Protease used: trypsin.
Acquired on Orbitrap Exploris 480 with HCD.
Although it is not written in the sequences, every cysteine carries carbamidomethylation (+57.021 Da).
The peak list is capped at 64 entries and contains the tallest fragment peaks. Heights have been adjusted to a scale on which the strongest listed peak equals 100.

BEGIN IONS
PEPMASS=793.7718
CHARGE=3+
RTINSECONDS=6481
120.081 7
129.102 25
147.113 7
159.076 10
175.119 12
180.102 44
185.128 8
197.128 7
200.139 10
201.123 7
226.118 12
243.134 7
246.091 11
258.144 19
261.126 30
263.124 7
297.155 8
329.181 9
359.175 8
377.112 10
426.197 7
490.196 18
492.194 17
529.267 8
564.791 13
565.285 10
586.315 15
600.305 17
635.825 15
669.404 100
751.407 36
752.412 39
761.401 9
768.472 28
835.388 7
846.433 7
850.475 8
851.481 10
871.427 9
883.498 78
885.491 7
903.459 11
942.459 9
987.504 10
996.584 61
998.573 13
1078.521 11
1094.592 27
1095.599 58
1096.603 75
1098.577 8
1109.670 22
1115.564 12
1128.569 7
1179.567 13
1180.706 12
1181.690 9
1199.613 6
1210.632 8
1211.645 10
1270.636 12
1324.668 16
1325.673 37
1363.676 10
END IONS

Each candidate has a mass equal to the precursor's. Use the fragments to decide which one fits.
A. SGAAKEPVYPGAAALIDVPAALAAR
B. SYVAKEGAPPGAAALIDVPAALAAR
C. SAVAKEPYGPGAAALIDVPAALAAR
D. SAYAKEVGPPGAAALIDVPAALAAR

SAVAKEPYGPGAAALIDVPAALAAR, choice C. The number of matched b and y ions is 15 for A, 16 for B, 20 for C and 16 for D.

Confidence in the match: 99%
Peak annotations: 175.119 is y(1) | 669.404 is y(7) | 768.472 is y(8) | 883.498 is y(9) | 996.584 is y(10) | 1109.670 is y(11) | 1180.706 is y(12) | 159.076 is b(2) | 258.144 is b(3) | 329.181 is b(4) | 586.315 is b(6) | 846.433 is b(8) | 903.459 is b(9) | 529.267 is b(11)++ | 1128.569 is b(12) | 564.791 is b(12)++ | 1199.613 is b(13) | 600.305 is b(13)++ | 1270.636 is b(14) | 635.825 is b(14)++ | 1094.592 is b(24)-NH3++ | 185.128 is int. AL | 197.128 is int. VP | 200.139 is int. AK | 226.118 is int. PGA | 297.155 is int. PGAA